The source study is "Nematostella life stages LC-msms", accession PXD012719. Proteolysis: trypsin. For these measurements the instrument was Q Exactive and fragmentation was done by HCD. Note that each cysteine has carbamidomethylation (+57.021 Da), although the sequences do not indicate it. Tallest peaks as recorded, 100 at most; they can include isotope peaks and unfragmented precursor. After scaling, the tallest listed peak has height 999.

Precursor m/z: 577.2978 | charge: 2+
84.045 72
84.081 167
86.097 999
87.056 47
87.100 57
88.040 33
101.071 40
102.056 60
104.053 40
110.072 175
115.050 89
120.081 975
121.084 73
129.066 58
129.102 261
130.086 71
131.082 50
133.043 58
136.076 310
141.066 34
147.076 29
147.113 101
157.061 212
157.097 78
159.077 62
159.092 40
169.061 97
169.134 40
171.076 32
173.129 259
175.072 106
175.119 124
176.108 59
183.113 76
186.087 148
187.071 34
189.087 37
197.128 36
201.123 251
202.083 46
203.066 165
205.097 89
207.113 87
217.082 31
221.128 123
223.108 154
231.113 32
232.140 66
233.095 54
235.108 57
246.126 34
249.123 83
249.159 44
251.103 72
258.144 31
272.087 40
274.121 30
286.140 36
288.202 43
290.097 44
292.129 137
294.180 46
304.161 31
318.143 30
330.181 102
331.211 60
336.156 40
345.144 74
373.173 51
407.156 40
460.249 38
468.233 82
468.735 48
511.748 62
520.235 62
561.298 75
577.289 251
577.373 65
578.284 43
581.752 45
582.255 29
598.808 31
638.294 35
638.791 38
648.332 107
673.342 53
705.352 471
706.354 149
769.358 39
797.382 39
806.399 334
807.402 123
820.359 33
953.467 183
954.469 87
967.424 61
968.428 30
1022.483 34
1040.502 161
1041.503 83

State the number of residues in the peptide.
11 residues.

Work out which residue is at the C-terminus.
It is arginine (R).

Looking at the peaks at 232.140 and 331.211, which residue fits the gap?
Difference 99.071, in line with valine (V) (residue mass 99.068).

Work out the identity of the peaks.
175.119 y1; 232.140 y2; 331.211 y3; 460.249 y4; 561.298 y5; 648.332 y6; 705.352 y7; 806.399 y8; 953.467 y9; 1040.502 y10; 201.123 b2; 468.233 y9-18(2+); 1022.483 y10-18; 511.748 y10-18(2+); 183.113 b2-18; 330.181 b3-18; 173.129 a2; 129.102 internal-VG-28; 131.082 internal-TG-28; 141.066 internal-TG-18; 157.097 internal-VG; 159.077 internal-TG; 171.076 internal-ST-18; 189.087 internal-ST; 207.113 internal-SF-28; 221.128 internal-FT-28; 231.113 internal-FT-18; 235.108 internal-SF; 249.123 internal-FT; 286.140 internal-EVG; 318.143 internal-SFT-18; 336.156 internal-SFT; 84.045 E-18 immonium; 86.097 L/I immonium; 102.056 E immonium; 120.081 F immonium; 87.100 L/I immonium isotope; 121.084 F immonium isotope; 468.735 y9-18(2+) isotope; 706.354 y7 isotope; 807.402 y8 isotope; 954.469 y9 isotope; 1041.503 y10 isotope

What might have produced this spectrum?
ISFTGSTEVGR (secure, 99%)

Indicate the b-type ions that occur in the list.
b2.

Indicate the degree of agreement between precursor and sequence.
The error is +3.1 ppm relative to the theoretical m/z of 577.2960.

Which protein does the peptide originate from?
Aldehyde dehydrogenase domain-containing protein (NEMVEDRAFT_v1g245626, A7SJA5), residues 229 to 239.